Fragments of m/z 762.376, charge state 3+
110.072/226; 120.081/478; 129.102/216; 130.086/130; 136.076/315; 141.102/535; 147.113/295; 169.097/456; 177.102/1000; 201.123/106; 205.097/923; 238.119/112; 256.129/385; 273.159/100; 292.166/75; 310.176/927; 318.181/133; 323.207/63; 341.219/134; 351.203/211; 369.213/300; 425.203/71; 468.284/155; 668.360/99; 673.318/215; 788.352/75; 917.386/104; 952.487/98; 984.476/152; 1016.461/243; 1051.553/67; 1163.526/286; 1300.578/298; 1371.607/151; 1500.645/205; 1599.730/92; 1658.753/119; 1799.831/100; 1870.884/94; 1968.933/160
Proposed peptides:
* GFIPASLVEAHFVEDFTDYK, probability 99%
Molecular formula: C108H153N23O32
Explained intensity: 87%
Backbone bonds with an ion: 15 of 19
Organism: Bacillus subtilis
Fragment assignments:
  110.072 Imm-H
  120.081 Imm-F
  129.102 y1-18
  130.086 y1-17
  136.076 Imm-Y
  141.102 internal PA-28
  147.113 y1
  169.097 internal PA
  177.102 a2
  201.123 internal SL
  205.097 b2
  238.119 internal PAS-18
  256.129 internal PAS
  292.166 y2-18
  310.176 y2
  318.181 b3
  369.213 internal IPAS
  425.203 y3
  468.284 internal PASLV
  673.318 y5
  788.352 y6
  917.386 y7
  984.476 y17^2
  1016.461 y8
  1163.526 y9
  1300.578 y10
  1371.607 y11
  1599.730 y13
  1799.831 y15
  1870.884 y16

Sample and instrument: Taxonomy: Bacillus subtilis subsp. subtilis str. 168. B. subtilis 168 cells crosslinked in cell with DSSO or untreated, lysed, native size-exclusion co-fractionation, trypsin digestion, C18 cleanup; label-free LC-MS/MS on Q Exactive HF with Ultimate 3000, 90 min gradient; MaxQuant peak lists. The sample: strain: 168. Proteolysis: trypsin.